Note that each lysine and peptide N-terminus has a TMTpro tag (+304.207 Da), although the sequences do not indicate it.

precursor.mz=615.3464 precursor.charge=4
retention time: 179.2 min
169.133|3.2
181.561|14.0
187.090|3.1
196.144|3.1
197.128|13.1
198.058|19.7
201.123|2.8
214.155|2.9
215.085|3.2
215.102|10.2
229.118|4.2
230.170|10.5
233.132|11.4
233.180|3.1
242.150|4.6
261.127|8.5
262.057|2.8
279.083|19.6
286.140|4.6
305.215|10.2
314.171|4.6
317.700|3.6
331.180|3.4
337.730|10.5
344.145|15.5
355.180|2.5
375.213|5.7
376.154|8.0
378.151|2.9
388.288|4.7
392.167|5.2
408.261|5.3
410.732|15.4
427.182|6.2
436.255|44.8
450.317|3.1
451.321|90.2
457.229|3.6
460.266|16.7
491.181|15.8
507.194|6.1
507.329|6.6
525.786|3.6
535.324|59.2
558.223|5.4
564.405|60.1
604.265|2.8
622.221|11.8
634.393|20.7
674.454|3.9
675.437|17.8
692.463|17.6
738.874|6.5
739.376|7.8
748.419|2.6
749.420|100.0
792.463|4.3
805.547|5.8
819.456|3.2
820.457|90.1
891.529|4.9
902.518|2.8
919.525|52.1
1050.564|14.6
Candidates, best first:
1) MVVDAVMM[Oxidation]LDDLLQLK (confident)
Error: +0.9 ppm; Intensity explained: 79%; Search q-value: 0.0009; Precursor neutral mass: 2457.356 Da
Fragment assignments:
451.321  y1 +K
564.405  y2 +L
692.463  y3 +Q
805.547  y4 +L
436.255  b1 +M
535.324  b2 +V
634.393  b3 +V
749.420  b4 +D
820.457  b5 +A
919.525  b6 +V
1050.564  b7 +M
674.454  y3-H2O
675.437  y3-NH3
408.261  a1
507.329  a2
792.463  a5
891.529  a6
201.123  int. LD-CO
214.155  int. LQ-CO
215.102  int. VD
229.118  int. LD
233.132  int. M[Oxidation]L-CO
242.150  int. LQ
261.127  int. M[Oxidation]L
279.083  int. MM[Oxidation]
286.140  int. VDA
314.171  int. VVD
344.145  int. LDD
376.154  int. M[Oxidation]LD
378.151  int. VMM[Oxidation]
392.167  int. MM[Oxidation]L
457.229  int. LDDL
491.181  int. M[Oxidation]LDD
507.194  int. MM[Oxidation]LD
305.215  cleaved tag

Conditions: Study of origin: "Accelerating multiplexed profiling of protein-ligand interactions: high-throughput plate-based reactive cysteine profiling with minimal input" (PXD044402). The biological source of the sample is Homo sapiens. Sample details: strain: HEK293T; material: cell lysate; extract: DBIA-labelled cysteine peptides, streptavidin enrichment. Proteins were cut into peptides with trypsin. Fragmentation was carried out by HCD, with Orbitrap Eclipse as the instrument.